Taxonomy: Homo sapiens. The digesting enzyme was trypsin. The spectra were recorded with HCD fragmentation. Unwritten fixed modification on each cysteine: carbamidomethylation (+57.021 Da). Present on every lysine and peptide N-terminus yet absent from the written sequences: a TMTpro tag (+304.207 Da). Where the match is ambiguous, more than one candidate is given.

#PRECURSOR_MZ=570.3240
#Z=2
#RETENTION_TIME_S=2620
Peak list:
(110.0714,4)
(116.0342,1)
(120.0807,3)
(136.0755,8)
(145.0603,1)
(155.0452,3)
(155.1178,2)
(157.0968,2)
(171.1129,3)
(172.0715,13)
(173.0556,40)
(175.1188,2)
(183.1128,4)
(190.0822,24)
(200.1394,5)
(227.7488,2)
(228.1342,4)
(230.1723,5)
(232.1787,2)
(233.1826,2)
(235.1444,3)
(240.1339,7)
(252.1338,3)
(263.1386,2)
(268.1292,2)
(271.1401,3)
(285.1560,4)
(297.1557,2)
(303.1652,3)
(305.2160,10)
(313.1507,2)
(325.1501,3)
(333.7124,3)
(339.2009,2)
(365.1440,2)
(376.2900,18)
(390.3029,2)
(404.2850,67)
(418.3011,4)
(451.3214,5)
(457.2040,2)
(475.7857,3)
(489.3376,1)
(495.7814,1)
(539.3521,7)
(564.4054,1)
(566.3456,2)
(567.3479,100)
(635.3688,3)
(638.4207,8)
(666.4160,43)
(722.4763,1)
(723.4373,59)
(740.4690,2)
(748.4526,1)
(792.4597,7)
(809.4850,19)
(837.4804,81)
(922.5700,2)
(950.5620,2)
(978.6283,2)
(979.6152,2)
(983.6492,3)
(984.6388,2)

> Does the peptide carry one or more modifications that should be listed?
None.

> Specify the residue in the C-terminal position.
N (asparagine).

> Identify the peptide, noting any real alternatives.
VYVGNLGN - almost certain

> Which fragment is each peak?
190.08 y2, 303.17 y3, 404.29 b1, 567.35 b2, 666.42 b3, 723.44 b4, 837.48 b5, 950.56 b6, 116.03 y1-NH3, 172.07 y2-H2O, 173.06 y2-NH3, 285.16 y3-H2O, 457.20 y5-NH3, 376.29 a1, 539.35 a2, 638.42 a3, 809.49 a5, 922.57 a6, 157.10 internal VG, 171.11 internal LG, 200.14 internal NL-CO, 228.13 internal NL, 235.14 internal YV-CO, 263.14 internal YV, 271.14 internal VGN, 136.08 imm Y, 305.22 intact tag

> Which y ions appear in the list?
y2 and y3.